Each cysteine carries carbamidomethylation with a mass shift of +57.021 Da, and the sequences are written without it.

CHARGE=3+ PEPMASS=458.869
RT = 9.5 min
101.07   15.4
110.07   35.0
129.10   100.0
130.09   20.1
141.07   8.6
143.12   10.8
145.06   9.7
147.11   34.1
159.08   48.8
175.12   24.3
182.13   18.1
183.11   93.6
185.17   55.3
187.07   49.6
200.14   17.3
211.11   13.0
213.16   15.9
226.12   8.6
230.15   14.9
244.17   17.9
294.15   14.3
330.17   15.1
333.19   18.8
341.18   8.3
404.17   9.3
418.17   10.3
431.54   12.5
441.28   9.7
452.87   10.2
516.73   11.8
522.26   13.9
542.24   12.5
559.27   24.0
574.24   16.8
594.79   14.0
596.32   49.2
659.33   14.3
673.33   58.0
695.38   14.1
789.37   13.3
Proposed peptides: {"QVDGDNSHVEM[+15.9949]K": "99%"}
Elemental formula: C54H87N17O23S | Monoisotopic mass: 1373.5881 Da | Share of listed intensity explained: 37% | Backbone bonds with an ion: 6 of 11 | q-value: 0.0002 | Taxon: Homo sapiens | Precursor neutral mass: 1373.585 Da | Order not shown by the fragments: Q1-V2, G4-S7, V9-E10
Ion assignments:
ion	m/z
a1	101.07
imm H	110.07
y1-H2O	129.10
y1-NH3	130.09
y1	147.11
a2	200.14
b2-NH3	211.11
y2-CH4SO	230.15
y2	294.15
b8-H2O 2+	418.17
p-H2O 3+	452.87
y9 2+	516.73
y4	522.26
y10-CH4SO 2+	542.24
y10 2+	574.24
y5	659.33

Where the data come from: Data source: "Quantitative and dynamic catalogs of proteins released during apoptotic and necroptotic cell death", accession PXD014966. The specimen is from Homo sapiens. Sample conditions: time: 1 h; method: label-free. Protease: trypsin. Fragmentation type: HCD.